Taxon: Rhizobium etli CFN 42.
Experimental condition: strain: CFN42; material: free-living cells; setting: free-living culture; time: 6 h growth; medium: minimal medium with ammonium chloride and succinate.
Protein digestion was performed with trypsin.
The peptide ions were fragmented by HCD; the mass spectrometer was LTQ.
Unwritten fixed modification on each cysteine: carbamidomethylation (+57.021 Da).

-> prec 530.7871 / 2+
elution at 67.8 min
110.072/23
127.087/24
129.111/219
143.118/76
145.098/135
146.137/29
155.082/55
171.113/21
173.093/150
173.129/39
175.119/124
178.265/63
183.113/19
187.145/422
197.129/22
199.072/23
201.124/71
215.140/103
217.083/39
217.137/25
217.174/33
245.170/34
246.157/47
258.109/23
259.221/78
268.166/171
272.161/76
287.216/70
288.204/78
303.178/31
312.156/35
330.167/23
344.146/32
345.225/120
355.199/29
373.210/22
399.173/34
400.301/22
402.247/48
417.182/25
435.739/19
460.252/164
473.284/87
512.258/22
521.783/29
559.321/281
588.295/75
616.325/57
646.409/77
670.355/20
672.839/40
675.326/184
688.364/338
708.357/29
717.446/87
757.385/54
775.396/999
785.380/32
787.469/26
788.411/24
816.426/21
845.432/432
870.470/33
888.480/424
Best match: ATLSEVDVAR, probability 99%
Formula: C44H77N13O17 | Calculated mass: 1059.5560 Da | Precursor mass error: +3.4 ppm | Intensity explained: 66% | Stretches of unproven order: A1-T2
Identified fragments: 143.118 -> VA-CO internal, 145.098 -> a2, 155.082 -> b2-H2O, 171.113 -> VA internal, 173.093 -> b2, 173.129 -> LS-CO internal, 175.119 -> y1, 183.113 -> LS-H2O internal, 187.145 -> TL-CO internal, 197.129 -> TL-H2O internal, 199.072 -> SE-H2O internal, 201.124 -> LS internal, 215.140 -> TL internal, 217.083 -> SE internal, 246.157 -> y2, 268.166 -> b3-H2O, 312.156 -> LSE-H2O internal, 330.167 -> LSE internal, 344.146 -> EVD internal, 345.225 -> y3, 355.199 -> b4-H2O, 373.210 -> b4, 435.739 -> y8-H2O(2+), 460.252 -> y4, 521.783 -> precursor-H2O(2+), 559.321 -> y5, 670.355 -> y6-H2O, 688.364 -> y6, 757.385 -> y7-H2O, 775.396 -> y7, 870.470 -> y8-H2O, 888.480 -> y8